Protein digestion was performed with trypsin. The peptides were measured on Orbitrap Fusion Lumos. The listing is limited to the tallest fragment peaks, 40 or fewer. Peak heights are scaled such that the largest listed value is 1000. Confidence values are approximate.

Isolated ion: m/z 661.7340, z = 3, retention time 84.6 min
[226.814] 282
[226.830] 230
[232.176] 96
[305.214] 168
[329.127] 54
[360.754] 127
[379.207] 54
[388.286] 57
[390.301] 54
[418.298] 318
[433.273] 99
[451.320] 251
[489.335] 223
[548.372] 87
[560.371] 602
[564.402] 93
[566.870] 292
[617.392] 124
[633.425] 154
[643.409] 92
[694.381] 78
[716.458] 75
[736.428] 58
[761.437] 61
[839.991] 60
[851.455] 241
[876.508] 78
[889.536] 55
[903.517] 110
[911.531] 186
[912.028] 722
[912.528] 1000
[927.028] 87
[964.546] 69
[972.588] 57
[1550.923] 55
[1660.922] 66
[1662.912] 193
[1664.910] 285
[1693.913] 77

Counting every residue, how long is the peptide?
The peptide has 12 residues.

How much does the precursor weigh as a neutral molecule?
The value is 1982.180 Da, the product of (m/z − 1.00728) and 3.

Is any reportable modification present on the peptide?
Modified: yes (a TMTpro tag on the N-terminus and a TMTpro tag on K12).

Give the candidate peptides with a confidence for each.
[TMTpro]-QGFVDLLADRLK[TMTpro]
Estimated probability: 99%

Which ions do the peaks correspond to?
566.870: y7++
451.320: y1
851.455: b5
305.214: cleaved tag
360.754: y3++
433.273: b1
564.402: y2
964.546: b6
736.428: b4
889.536: y5-NH3
1550.923: y11